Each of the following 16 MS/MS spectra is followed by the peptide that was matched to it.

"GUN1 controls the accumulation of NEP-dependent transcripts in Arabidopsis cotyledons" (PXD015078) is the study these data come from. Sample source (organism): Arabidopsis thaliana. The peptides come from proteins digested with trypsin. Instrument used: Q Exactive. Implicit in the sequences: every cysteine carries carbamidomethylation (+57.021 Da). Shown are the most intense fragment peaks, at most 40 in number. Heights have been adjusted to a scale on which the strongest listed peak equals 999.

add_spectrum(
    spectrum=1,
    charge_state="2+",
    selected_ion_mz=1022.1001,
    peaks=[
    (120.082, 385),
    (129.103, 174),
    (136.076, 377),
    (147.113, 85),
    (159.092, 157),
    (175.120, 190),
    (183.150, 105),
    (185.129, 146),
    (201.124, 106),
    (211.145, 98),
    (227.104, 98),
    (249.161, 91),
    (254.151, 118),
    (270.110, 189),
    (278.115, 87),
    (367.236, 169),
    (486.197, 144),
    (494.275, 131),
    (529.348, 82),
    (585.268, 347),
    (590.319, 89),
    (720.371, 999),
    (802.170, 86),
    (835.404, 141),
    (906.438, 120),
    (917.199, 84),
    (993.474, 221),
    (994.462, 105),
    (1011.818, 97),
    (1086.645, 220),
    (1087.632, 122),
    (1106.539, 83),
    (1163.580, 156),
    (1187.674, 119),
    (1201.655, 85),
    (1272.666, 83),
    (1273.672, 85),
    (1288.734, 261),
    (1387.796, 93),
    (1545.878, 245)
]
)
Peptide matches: {"ALLSIGTVTTPVVFDQLLR": 0.90}
Elemental formula: C94H159N23O27; Backbone bonds with an ion: 8 of 18; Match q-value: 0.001
Annotated peaks: 120.082 imm(F) | 175.120 y1 | 185.129 b2 | 367.236 b4-H2O | 529.348 y4 | 1086.645 y9 | 1187.674 y10 | 1288.734 y11 | 1387.796 y12 | 1545.878 y14

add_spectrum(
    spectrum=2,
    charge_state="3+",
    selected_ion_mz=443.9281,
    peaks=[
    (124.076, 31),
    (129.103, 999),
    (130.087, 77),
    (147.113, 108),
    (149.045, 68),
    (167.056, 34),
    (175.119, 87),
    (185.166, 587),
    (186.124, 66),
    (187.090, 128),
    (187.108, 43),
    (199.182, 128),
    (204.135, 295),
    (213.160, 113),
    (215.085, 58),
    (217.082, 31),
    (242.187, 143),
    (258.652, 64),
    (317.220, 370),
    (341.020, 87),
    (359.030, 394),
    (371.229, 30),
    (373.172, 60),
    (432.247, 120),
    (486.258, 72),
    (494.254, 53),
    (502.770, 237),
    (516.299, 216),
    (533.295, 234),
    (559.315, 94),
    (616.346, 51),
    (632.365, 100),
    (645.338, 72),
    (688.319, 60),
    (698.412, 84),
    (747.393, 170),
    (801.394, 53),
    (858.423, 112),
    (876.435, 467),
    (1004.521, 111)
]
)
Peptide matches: {"VILKEDVTDLGK": 0.99}
Elemental formula: C59H104N14O20; Backbone bonds with an ion: 10 of 11; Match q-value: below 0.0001
Annotated peaks: 129.103 y1-H2O | 130.087 y1-NH3 | 147.113 y1 | 185.166 a2 | 186.124 y2-H2O | 187.108 y2-NH3 | 204.135 y2 | 213.160 b2 | 217.082 int(TD) | 242.187 int(LK) | 317.220 y3 | 371.229 int(LKE) | 373.172 int(KED) | 432.247 y4 | 486.258 int(LKED) | 494.254 y9-NH3^2 | 502.770 y9^2 | 533.295 y5 | 559.315 y10^2 | 632.365 y6 | 698.412 b6 | 747.393 y7 | 858.423 y8-H2O | 876.435 y8

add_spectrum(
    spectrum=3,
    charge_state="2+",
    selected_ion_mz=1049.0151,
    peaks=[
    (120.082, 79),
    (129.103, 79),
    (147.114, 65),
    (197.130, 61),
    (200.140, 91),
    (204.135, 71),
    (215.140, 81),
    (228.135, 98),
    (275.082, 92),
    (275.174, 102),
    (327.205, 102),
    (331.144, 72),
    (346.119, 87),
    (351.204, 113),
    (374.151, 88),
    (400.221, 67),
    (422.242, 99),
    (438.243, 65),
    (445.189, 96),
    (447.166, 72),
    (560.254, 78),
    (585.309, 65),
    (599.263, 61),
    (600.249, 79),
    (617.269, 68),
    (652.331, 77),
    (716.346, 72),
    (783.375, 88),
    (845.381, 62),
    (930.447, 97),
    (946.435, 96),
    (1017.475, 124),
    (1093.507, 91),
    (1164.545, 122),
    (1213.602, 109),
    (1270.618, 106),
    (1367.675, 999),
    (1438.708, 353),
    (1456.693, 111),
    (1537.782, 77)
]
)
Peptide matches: {"ITANCVAPGPVATEMFYAGK": 0.99}
Elemental formula: C93H145N23O28S2; Backbone bonds with an ion: 15 of 19; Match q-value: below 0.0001
Annotated peaks: 120.082 imm(F) | 129.103 y1-H2O | 147.114 y1 | 197.130 b2-H2O | 204.135 y2 | 215.140 b2 | 275.082 int(NC) | 275.174 y3 | 331.144 int(CVA) | 346.119 int(ANC) | 351.204 int(PGPV) | 374.151 int(NCV) | 400.221 b4 | 422.242 int(PGPVA) | 445.189 int(ANCV) | 447.166 int(TANC) | 560.254 b5 | 585.309 y5 | 716.346 y6 | 845.381 y7 | 946.435 y8 | 1017.475 y9 | 1213.602 y11 | 1270.618 y12 | 1367.675 y13 | 1438.708 y14 | 1537.782 y15

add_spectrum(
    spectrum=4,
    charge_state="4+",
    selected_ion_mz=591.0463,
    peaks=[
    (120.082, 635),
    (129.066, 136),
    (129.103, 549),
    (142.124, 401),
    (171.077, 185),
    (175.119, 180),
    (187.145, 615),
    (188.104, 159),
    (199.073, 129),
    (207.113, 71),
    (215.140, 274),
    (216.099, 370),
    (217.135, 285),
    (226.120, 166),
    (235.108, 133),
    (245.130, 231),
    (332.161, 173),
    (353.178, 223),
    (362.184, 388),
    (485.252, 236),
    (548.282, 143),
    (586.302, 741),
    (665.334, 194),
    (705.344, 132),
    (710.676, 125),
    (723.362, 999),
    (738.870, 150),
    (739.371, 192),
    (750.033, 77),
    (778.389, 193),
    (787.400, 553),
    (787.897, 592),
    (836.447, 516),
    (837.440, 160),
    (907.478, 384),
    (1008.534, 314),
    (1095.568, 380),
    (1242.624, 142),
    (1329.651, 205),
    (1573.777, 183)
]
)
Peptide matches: {"ITNTDDKPFSFSTALHTYFR": 0.99}
Elemental formula: C108H157N27O33; Backbone bonds with an ion: 14 of 19; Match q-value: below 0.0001
Annotated peaks: 120.082 imm(F) | 175.119 y1 | 187.145 a2 | 188.104 int(TN-CO) | 207.113 int(FS-CO) | 215.140 b2 | 216.099 int(TN) | 217.135 int(PF-CO) | 235.108 int(FS) | 245.130 int(PF) | 332.161 int(PFS) | 353.178 y5-H2O^2 | 362.184 y5^2 | 485.252 y3 | 548.282 y9^2 | 586.302 y4 | 665.334 y11^2 | 705.344 y5-H2O | 723.362 y5 | 738.870 y12^2 | 739.371 y12^2 iso1 | 750.033 y19^3 | 778.389 y13-H2O^2 | 787.400 y13^2 | 787.897 y13^2 iso1 | 836.447 y6 | 907.478 y7 | 1008.534 y8 | 1095.568 y9 | 1242.624 y10 | 1329.651 y11 | 1573.777 y13

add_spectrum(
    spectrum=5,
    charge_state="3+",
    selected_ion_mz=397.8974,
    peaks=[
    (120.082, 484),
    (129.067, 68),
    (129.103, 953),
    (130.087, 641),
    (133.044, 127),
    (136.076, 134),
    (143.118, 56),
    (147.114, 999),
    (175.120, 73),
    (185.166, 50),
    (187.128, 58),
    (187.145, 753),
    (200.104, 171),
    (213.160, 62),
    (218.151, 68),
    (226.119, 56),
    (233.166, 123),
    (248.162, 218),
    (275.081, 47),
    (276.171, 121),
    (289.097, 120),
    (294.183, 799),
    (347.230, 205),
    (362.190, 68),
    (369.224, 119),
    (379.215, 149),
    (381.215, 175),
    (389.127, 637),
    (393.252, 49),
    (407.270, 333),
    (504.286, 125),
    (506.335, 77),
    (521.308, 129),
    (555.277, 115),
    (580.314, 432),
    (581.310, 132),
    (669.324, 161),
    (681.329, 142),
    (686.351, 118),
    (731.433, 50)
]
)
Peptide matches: {"KKEEGNVLFK": 0.99}
Elemental formula: C54H90N14O16; Backbone bonds with an ion: 5 of 9; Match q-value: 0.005
Annotated peaks: 120.082 imm(F) | 129.103 b2^2 | 130.087 y1-NH3 | 147.114 y1 | 185.166 int(VL-CO) | 213.160 int(VL) | 276.171 y2-H2O | 294.183 y2 | 407.270 y3 | 506.335 y4 | 555.277 b5-NH3 | 669.324 b6-NH3 | 686.351 b6

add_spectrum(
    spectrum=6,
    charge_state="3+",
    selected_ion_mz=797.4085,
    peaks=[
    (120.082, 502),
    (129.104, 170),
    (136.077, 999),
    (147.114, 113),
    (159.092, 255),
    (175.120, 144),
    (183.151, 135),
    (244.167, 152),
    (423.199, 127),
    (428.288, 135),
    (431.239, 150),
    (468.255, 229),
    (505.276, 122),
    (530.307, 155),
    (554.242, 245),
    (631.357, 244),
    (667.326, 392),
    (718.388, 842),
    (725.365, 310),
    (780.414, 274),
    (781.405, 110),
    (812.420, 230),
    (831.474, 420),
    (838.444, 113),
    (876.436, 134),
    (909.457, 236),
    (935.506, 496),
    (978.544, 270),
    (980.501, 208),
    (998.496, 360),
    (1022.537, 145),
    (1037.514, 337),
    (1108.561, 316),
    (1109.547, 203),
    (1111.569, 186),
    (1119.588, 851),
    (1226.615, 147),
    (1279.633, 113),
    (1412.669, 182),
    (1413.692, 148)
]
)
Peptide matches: {"AVHDMIIEAGAYPSPLGYGGFPK": 0.99}
Elemental formula: C111H164N26O31S; Backbone bonds with an ion: 16 of 22; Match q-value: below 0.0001
Annotated peaks: 120.082 imm(F) | 129.104 y1-H2O | 136.077 imm(Y) | 147.114 y1 | 244.167 y2 | 423.199 b4 | 468.255 y9^2 | 505.276 y5 | 554.242 b5 | 667.326 b6 | 725.365 y7 | 780.414 b7 | 838.444 y8 | 909.457 b8 | 935.506 y9 | 980.501 b9 | 1022.537 y10 | 1037.514 b10 | 1108.561 b11 | 1119.588 y11

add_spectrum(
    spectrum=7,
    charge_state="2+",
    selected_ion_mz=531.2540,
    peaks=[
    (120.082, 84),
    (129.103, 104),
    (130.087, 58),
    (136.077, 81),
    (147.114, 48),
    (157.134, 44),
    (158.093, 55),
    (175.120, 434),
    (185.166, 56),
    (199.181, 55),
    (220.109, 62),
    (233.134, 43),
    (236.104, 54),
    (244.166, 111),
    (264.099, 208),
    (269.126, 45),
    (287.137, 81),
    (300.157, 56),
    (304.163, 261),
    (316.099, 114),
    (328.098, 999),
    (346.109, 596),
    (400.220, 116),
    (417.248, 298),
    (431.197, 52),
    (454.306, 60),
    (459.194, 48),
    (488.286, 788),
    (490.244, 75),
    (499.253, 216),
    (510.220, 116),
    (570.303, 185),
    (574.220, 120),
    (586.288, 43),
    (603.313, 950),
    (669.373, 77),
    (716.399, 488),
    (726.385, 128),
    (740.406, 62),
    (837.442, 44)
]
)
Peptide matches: {"[Gln->pyro-Glu]-QSM[Oxidation]LDAIER": 0.99}
Elemental formula: C43H72N12O17S; Backbone bonds with an ion: 6 of 8; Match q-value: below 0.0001
Annotated peaks: 158.093 y1-NH3 | 175.120 y1 | 287.137 y2-NH3 | 300.157 int(LDA) | 304.163 y2 | 328.098 b3-H2O | 346.109 b3 | 400.220 y3-NH3 | 417.248 y3 | 431.197 a4 | 459.194 b4 | 488.286 y4 | 499.253 p-CH4SO^2 | 510.220 b5-CH4SO | 574.220 b5 | 586.288 y5-NH3 | 603.313 y5 | 716.399 y6

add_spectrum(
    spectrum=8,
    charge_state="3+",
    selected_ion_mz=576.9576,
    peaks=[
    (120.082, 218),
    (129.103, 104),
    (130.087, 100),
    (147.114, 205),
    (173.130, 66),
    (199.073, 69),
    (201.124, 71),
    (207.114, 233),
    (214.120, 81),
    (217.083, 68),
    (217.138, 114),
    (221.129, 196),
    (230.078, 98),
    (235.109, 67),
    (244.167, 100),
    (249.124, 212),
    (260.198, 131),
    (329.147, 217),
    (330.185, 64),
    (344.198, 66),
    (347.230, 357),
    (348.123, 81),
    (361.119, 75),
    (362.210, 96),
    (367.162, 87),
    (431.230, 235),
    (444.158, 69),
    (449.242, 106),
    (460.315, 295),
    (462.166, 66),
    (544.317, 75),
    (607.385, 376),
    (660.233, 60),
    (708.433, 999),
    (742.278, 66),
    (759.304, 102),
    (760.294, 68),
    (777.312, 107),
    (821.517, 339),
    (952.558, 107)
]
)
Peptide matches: {"VNDMTSEMITFLSIK": 0.99}
Elemental formula: C75H125N17O25S2; Backbone bonds with an ion: 10 of 14; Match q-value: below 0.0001
Annotated peaks: 120.082 imm(F) | 129.103 y1-H2O | 130.087 y1-NH3 | 147.114 y1 | 173.130 int(LS-CO) | 199.073 int(SE-H2O) | 201.124 int(LS) | 214.120 b2 | 217.083 int(SE) | 221.129 int(TF-CO) | 230.078 int(ND) | 249.124 int(TF) | 260.198 y2 | 329.147 b3 | 344.198 int(ITF-H2O) | 347.230 y3 | 348.123 int(DMT) | 361.119 int(NDM) | 362.210 int(ITF) | 449.242 int(TFLS) | 460.315 y4 | 462.166 int(NDMT) | 607.385 y5 | 708.433 y6 | 759.304 b7-H2O | 777.312 b7 | 821.517 y7 | 952.558 y8

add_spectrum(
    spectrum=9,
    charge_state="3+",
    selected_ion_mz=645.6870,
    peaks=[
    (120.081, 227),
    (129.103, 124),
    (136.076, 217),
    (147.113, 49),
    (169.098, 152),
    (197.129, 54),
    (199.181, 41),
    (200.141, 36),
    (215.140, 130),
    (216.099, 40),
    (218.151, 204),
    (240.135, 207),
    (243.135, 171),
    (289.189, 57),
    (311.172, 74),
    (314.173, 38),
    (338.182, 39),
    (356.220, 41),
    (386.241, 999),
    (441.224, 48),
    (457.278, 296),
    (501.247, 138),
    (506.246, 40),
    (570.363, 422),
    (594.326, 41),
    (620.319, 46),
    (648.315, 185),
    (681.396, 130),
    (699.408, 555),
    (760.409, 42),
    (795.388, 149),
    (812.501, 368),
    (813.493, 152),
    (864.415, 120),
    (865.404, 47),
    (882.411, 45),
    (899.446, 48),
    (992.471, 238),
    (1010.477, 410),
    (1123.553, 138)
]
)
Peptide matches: {"YSLHFFSQILEIAPAAK": 0.99}
Elemental formula: C93H139N21O24; Backbone bonds with an ion: 13 of 16; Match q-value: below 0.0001
Annotated peaks: 120.081 imm(F) | 129.103 y1-H2O | 136.076 imm(Y) | 147.113 y1 | 169.098 int(AP) | 200.141 y2-H2O | 215.140 int(LE-CO) | 216.099 int(SQ) | 218.151 y2 | 240.135 int(APA) | 243.135 int(LE) | 289.189 y3 | 311.172 int(APAA) | 314.173 int(EIA) | 338.182 int(SLH) | 356.220 int(ILE) | 386.241 y4 | 457.278 y5 | 501.247 b4 | 570.363 y6 | 620.319 a5 | 648.315 b5 | 681.396 y7-H2O | 699.408 y7 | 795.388 b6 | 864.415 b7-H2O | 882.411 b7 | 992.471 b8-H2O | 1010.477 b8 | 1123.553 b9

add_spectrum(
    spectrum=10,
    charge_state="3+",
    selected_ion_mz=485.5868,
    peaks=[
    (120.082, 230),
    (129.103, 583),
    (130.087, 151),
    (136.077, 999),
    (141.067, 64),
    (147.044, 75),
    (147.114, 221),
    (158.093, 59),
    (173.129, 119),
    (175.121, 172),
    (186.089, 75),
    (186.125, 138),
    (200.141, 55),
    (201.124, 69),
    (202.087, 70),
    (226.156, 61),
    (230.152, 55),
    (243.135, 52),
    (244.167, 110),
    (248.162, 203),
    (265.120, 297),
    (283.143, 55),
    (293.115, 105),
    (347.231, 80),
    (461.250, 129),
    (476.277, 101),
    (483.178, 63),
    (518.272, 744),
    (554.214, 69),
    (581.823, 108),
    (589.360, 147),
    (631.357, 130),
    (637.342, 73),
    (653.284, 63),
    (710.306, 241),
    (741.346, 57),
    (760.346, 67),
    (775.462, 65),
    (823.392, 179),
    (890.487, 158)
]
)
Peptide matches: {"YESGKDSVLEVTK": 0.99}
Elemental formula: C63H103N15O24; Backbone bonds with an ion: 8 of 12; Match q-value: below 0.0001
Annotated peaks: 129.103 y1-H2O | 130.087 y1-NH3 | 136.077 imm(Y) | 147.114 y1 | 173.129 int(VT-CO) | 186.125 int(GK) | 201.124 int(VT) | 230.152 y2-H2O | 243.135 int(LE) | 248.162 y2 | 265.120 a2 | 293.115 b2 | 347.231 y3 | 476.277 y4 | 581.823 y11^2 | 589.360 y5 | 637.342 y12-H2O^2 | 775.462 y7 | 890.487 y8

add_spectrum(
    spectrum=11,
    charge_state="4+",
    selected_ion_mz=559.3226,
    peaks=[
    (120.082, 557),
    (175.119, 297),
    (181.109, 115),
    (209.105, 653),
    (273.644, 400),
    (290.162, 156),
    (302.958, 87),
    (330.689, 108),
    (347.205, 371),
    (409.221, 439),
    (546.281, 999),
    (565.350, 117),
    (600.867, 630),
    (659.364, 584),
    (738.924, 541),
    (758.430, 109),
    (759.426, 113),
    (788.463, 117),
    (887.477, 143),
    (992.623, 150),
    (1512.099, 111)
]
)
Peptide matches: {"HAVGLVRPVSIAFEVIHSFR": 0.90}
Elemental formula: C104H164N30O25; Backbone bonds with an ion: 9 of 19; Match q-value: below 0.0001
Annotated peaks: 120.082 imm(F) | 175.119 y1 | 181.109 a2 | 209.105 b2 | 273.644 y4^2 | 290.162 b3-H2O | 409.221 y3 | 546.281 y4 | 565.350 b11^2 | 600.867 b12^2 | 659.364 y5 | 738.924 b14^2 | 758.430 y6 | 788.463 b15^2 | 887.477 y7

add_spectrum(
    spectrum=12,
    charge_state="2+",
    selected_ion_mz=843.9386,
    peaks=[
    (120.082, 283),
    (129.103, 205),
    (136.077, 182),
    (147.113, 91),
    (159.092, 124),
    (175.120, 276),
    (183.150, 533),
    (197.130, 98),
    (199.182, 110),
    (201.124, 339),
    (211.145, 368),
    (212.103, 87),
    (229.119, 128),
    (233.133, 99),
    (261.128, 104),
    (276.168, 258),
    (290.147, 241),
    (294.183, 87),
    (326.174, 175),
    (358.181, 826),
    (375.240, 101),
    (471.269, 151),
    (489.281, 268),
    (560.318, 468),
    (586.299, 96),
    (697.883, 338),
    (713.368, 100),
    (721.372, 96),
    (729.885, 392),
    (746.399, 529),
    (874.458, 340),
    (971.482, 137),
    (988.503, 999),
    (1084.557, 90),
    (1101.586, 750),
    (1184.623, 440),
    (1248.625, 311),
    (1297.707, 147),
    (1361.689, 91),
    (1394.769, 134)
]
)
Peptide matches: {"DLPLM[Oxidation]INQWANVTR": 0.99}
Elemental formula: C74H119N21O22S; Backbone bonds with an ion: 12 of 13; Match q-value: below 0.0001
Annotated peaks: 159.092 imm(W) | 175.120 y1 | 183.150 int(LP-CO) | 201.124 a2 | 211.145 int(LP) | 229.119 b2 | 233.133 int(LM[Oxidation]-CO) | 261.128 int(LM[Oxidation]) | 276.168 y2 | 326.174 b3 | 358.181 int(PLM[Oxidation]) | 375.240 y3 | 471.269 y4-H2O | 489.281 y4 | 560.318 y5 | 586.299 b5 | 697.883 y12-CH4SO^2 | 713.368 int(PLM[Oxidation]INQ) | 721.372 y12-NH3^2 | 729.885 y12^2 | 746.399 y6 | 874.458 y7 | 971.482 y8-NH3 | 988.503 y8 | 1084.557 y9-NH3 | 1101.586 y9 | 1184.623 y10-CH4SO | 1248.625 y10 | 1297.707 y11-CH4SO | 1394.769 y12-CH4SO

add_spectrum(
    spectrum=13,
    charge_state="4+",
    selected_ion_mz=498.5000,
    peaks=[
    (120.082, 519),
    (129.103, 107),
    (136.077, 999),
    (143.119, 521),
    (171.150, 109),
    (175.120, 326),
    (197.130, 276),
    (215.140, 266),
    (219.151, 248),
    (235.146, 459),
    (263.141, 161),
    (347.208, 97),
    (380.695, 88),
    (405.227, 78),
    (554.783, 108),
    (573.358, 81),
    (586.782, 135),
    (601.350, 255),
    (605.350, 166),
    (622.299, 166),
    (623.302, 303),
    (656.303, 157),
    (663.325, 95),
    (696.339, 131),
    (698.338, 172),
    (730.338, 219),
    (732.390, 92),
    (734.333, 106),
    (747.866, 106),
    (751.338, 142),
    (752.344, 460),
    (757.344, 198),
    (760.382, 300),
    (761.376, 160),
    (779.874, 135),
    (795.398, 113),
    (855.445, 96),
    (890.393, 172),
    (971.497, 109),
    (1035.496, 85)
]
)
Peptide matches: {"GIYVVTADHGNAEDM[Oxidation]VKR": 0.90}
Elemental formula: C84H135N25O29S; Backbone bonds with an ion: 5 of 17; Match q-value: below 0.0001
Annotated peaks: 136.077 imm(Y) | 143.119 a2 | 175.120 y1 | 554.783 y10-CH4SO^2 | 586.782 y10^2 | 698.338 y13-CH4SO^2 | 730.338 y13^2 | 779.874 y14^2 | 971.497 y9-CH4SO | 1035.496 y9

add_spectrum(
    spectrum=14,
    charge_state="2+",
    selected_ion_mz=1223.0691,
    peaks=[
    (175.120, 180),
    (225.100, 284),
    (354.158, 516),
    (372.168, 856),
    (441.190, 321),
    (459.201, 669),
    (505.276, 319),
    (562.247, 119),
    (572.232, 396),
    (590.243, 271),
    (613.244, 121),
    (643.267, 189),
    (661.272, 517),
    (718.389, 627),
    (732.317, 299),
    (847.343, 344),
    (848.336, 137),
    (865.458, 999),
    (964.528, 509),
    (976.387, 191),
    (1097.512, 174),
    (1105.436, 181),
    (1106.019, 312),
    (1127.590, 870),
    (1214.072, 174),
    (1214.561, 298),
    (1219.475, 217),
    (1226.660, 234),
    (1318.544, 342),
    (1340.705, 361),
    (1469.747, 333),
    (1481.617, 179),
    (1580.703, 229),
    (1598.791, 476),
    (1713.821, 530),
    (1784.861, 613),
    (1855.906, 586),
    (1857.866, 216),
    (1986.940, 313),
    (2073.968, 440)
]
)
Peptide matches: {"SFHSMAADEENVYVFGGVSATAR": 0.99}
Elemental formula: C106H157N29O36S; Backbone bonds with an ion: 16 of 22; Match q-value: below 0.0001
Annotated peaks: 175.120 y1 | 225.100 int(HS) | 354.158 b3-H2O | 372.168 b3 | 441.190 b4-H2O | 459.201 b4 | 505.276 y5 | 562.247 a5 | 572.232 b5-H2O | 590.243 b5 | 643.267 b6-H2O | 718.389 y8 | 732.317 b7 | 847.343 b8 | 865.458 y9 | 964.528 y10 | 976.387 b9 | 1097.512 y21-NH3^2 | 1105.436 b10 | 1106.019 y21^2 | 1127.590 y11 | 1214.072 p-H2O^2 | 1214.561 p-NH3^2 | 1219.475 b11 | 1226.660 y12 | 1318.544 b12 | 1340.705 y13 | 1469.747 y14 | 1481.617 b13 | 1598.791 y15 | 1713.821 y16 | 1784.861 y17 | 1855.906 y18 | 1986.940 y19 | 2073.968 y20

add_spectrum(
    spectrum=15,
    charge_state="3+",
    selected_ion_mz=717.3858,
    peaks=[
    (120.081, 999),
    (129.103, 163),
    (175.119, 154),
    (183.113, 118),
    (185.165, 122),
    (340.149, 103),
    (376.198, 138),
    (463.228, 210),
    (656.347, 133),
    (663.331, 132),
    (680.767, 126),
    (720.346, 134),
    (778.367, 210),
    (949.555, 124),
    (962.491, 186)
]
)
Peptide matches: {"LVGLVSDYDLLALDSISGSGR": 0.90}
Elemental formula: C94H156N24O33; Backbone bonds with an ion: 6 of 20; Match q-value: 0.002
Annotated peaks: 175.119 y1 | 185.165 a2 | 376.198 y4 | 463.228 y5 | 663.331 y7 | 778.367 y8 | 962.491 b9

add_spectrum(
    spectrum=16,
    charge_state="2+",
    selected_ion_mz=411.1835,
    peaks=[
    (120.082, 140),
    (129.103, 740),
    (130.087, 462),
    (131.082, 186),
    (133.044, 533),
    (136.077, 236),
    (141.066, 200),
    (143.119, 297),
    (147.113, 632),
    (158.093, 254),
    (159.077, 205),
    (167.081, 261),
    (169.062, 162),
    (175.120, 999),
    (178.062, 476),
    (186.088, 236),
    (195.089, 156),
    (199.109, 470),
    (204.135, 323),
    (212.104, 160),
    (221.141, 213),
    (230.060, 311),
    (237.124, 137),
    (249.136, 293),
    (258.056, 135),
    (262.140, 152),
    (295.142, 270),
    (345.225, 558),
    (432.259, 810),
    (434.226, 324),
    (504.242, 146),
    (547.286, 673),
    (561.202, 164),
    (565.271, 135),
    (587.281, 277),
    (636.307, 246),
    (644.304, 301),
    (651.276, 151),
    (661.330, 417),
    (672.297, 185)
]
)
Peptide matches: {"CNDSGIR": 0.99}
Elemental formula: C30H52N12O13S; Backbone bonds with an ion: 5 of 6; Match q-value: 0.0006
Annotated peaks: 133.044 a1 | 158.093 y1-NH3 | 175.120 y1 | 258.056 b2-NH3 | 345.225 y3 | 432.259 y4 | 547.286 y5 | 644.304 y6-NH3 | 661.330 y6